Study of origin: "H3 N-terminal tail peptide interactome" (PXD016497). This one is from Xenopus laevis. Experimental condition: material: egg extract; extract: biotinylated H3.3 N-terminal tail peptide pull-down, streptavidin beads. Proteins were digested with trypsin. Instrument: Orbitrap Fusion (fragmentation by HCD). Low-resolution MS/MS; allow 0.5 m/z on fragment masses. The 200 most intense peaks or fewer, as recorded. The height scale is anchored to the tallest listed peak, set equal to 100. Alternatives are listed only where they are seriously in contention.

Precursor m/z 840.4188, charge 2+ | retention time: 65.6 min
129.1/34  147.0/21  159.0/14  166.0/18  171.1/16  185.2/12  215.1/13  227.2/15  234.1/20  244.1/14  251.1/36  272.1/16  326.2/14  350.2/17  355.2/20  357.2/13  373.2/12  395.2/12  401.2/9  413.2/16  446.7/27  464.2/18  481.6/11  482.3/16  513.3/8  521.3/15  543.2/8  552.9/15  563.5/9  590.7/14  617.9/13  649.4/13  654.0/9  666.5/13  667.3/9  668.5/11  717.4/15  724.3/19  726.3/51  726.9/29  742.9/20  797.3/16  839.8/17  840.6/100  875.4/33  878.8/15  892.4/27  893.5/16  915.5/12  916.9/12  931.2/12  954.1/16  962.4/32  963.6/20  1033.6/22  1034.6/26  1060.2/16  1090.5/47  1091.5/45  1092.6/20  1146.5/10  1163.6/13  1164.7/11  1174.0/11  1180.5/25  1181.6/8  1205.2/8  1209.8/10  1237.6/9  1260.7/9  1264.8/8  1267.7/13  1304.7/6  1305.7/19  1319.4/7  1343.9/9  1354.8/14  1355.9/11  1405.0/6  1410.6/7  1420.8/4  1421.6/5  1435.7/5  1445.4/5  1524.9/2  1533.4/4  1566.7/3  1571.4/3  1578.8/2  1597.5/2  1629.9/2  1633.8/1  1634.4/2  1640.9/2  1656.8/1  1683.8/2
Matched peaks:
147.0,y1
521.3,y4
649.4,y5
875.4,y7
962.4,y8
1033.6,y9
1180.5,y10
590.7,y10^2+
1267.7,y11
726.3,y13^2+
1566.7,y14
326.2,b3
413.2,b4
654.0,b12^2+
129.1,y1-H2O
357.2,y3-NH3
1163.6,y10-NH3
717.4,y13-H2O^2+
395.2,b4-H2O
963.6,y8 iso1
1164.7,y10-NH3 iso1
1181.6,y10 iso1
Leading candidate: (ac)-ADPSSFASPEKFNIK
Estimated probability: 0.99
Could also be: none close
Elemental formula: C76H114N18O25 | Matched intensity: 28% | Bond coverage: 12 of 14 | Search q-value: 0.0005 | Species: Xenopus laevis | Precursor neutral mass: 1678.823 Da | Stretches of unproven order: P9-E10, N13-I14